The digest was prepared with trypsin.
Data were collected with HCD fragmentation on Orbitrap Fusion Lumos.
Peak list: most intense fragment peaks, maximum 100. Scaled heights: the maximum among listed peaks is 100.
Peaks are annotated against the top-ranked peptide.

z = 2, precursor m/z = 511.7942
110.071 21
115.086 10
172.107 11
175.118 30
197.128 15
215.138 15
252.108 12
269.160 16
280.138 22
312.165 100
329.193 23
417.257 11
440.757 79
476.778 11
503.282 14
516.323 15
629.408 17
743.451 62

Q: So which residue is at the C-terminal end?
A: Arginine, written R.

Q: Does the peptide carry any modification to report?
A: Yep: a diglycine remnant of ubiquitin on K7.

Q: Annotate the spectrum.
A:
110.071	Imm-H
115.086	a2
175.118	y1
252.108	internal HN
280.138	b3
417.257	y2
440.757	y6^2
503.282	p-NH3^2
516.323	y3
629.408	y4
743.451	y5

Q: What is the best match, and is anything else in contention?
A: {"AAHNLVK[+114.0429]R": "99%"}